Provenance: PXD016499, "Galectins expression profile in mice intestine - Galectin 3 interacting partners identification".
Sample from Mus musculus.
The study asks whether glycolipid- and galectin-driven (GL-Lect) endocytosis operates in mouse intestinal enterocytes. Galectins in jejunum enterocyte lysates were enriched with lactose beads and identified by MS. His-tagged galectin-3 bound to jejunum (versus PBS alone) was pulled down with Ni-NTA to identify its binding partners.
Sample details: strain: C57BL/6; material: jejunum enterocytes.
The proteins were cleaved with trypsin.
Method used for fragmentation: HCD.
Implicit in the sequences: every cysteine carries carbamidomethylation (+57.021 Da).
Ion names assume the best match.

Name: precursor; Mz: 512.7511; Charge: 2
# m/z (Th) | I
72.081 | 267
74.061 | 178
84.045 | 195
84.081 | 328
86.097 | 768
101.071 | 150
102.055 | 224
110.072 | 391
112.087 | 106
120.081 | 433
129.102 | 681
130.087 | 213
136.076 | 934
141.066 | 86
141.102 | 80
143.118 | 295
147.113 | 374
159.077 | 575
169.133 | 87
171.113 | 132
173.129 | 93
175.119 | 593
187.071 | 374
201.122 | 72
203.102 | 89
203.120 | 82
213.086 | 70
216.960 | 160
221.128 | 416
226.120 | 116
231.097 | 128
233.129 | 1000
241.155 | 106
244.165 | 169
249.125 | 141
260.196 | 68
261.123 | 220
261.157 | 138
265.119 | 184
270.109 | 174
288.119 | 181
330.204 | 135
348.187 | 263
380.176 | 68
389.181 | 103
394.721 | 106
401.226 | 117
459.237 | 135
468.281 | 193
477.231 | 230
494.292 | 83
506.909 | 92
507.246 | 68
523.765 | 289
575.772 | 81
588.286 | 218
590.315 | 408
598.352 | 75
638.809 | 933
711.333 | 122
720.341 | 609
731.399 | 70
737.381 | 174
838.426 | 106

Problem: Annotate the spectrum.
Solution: 74.061 is imm. T, 84.045 is imm. E-H2O, 84.081 is imm. K-NH3, 86.097 is imm. L/I, 102.055 is imm. E, 120.081 is imm. F, 129.102 is y(1)-H2O, 130.087 is y(1)-NH3, 147.113 is y(1), 159.077 is a(2), 187.071 is b(2), 261.157 is y(2), 270.109 is b(3)-H2O, 288.119 is b(3), 348.187 is y(3), 477.231 is y(4), 590.315 is y(5), 737.381 is y(6), 838.426 is y(7)

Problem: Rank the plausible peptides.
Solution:
- DATFLESNK | 0.99

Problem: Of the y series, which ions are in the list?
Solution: y1, y2, y3, y4, y5, y6 and y7.

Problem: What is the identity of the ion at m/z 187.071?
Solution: The peak at m/z 187.071 is b(2): the first 2 residues (DA), charge 1+.

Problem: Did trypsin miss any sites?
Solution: Missed sites: 0.

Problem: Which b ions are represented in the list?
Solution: b2 and b3.